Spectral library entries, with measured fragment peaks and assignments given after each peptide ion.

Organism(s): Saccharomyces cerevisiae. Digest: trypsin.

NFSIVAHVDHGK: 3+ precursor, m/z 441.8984
110.072 / 21% = H immonium
120.081 / 100% = F immonium
129.103 / 17% = y1-H2O+
130.066 / 5%
130.088 / 5% = y1-NH3+
136.076 / 7%
137.420 / 3%
137.854 / 4%
147.114 / 8% = y1+
173.129 / 21% = int. SI-CO
175.088 / 10%
175.120 / 5%
175.250 / 4%
185.165 / 7%
187.109 / 4% = y2-NH3+
199.723 / 4%
201.125 / 15% = int. SI
204.136 / 9% = y2+
217.098 / 13%
219.150 / 16%
221.087 / 10%
234.125 / 32% = a2+
239.095 / 9%
245.092 / 9% = b2-NH3+
255.076 / 6%
272.173 / 15%
315.100 / 5%
341.194 / 13% = y3+
346.676 / 5% = y6++
347.186 / 4%
355.073 / 4%
358.178 / 4%
368.173 / 4%
382.196 / 13% = y7++
383.207 / 5%
422.728 / 4% = y8-H2O++
430.549 / 13%
431.730 / 19% = y8++
456.225 / 12% = y4+
488.276 / 15% = y9++
531.791 / 24% = y10++
550.758 / 4%
555.297 / 8% = y5+
556.291 / 5%
573.271 / 6%
605.323 / 4% = y11++
692.346 / 12% = y6+
693.359 / 7%
763.387 / 19% = y7+
784.447 / 4%
862.459 / 18% = y8+
872.431 / 6%
Confidence: 0.99